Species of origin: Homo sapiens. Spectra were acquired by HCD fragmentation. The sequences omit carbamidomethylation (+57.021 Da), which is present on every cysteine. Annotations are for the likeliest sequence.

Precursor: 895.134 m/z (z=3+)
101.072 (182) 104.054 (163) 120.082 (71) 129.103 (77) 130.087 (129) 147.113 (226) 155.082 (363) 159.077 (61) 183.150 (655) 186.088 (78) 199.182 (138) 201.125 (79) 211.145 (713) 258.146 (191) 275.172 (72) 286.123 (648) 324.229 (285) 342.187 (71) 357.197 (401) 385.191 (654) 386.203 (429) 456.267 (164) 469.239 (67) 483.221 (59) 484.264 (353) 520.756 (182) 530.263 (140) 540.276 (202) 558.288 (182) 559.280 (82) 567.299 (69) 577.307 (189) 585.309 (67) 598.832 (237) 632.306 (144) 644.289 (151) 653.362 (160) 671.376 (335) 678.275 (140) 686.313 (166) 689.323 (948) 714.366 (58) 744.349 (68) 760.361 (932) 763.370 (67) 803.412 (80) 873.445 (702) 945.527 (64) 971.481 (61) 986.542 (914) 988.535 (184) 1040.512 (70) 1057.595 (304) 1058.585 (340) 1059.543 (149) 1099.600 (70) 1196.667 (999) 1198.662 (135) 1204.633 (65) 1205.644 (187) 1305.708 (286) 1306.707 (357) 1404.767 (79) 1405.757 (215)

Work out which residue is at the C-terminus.
K, lysine.

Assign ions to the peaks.
147.113 (y1 +K) | 275.172 (y2 +Q) | 632.306 (y5 +NDQ) | 689.323 (y6 +G) | 760.361 (y7 +A) | 873.445 (y8 +I) | 1196.667 (y11 +PII) | 598.832 (y11++) | 159.077 (b2 +TG) | 258.146 (b3 +V) | 386.203 (b4 +Q) | 558.288 (b6 +TA) | 671.376 (b7 +I) | 971.481 (b10 +EGN) | 129.103 (y1-H2O) | 130.087 (y1-NH3) | 1204.633 (y23-H2O++) | 469.239 (b5-H2O) | 540.276 (b6-H2O) | 653.362 (b7-H2O) | 1040.512 (b11-H2O) | 183.150 (int. PI-CO) | 186.088 (int. GQ) | 201.125 (int. SL) | 211.145 (int. PI) | 324.229 (int. PII) | 342.187 (int. MPI) | 101.072 (imm. Q) | 104.054 (imm. M)

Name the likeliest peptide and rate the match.
TGVQTAIEGNSLGQMPIIIAGNDQQK (confidence 0.99)

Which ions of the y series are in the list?
y1, y2, y5, y6, y7, y8 and y11.

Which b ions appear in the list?
b2, b3, b4, b6, b7 and b10.

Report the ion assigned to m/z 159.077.
The m/z 159.077 peak is b2, meaning the first 2 residues (TG), charge 1+.